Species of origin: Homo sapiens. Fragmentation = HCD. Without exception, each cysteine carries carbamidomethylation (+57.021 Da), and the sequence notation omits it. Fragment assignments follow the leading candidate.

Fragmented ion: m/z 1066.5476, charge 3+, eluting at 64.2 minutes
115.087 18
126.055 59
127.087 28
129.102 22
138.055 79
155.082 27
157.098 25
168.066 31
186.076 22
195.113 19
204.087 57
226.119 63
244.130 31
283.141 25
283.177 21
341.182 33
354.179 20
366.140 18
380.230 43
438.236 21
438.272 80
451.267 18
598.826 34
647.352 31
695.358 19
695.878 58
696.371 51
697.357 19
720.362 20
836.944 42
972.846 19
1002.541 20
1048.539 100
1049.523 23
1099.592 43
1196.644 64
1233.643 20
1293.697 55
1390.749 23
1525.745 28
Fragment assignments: [(157.098, "a_2"), (226.119, "y_2-H2O"), (244.130, "y_2"), (283.141, "internal PQG"), (283.177, "internal PGK"), (341.182, "y_3"), (354.179, "internal QPQ"), (380.230, "internal PPGK"), (438.236, "y_4"), (598.826, "y_12²⁺"), (647.352, "y_13²⁺"), (695.878, "y_14²⁺"), (720.362, "y_7"), (836.944, "y_17²⁺"), (1002.541, "y_10"), (1099.592, "y_11"), (1196.644, "y_12"), (1293.697, "y_13"), (1390.749, "y_14"), (1525.745, "b_16")]
Peptide call: SPPGKPQGPPPQGGN[+0.9840]QPQGPPPPPGKPQGPPPQ [very weak, 30%] / SPPGKPQ[+0.9840]GPPPQGGNQPQGPPPPPGKPQGPPPQ [very weak, 20%] / SPPGKPQGPPPQGGNQ[+0.9840]PQGPPPPPGKPQGPPPQ [very weak, 20%] / SPPGKPQGPPPQ[+0.9840]GGNQPQGPPPPPGKPQGPPPQ [very weak, 15%]
Positional isomers that this scan does not fully resolve.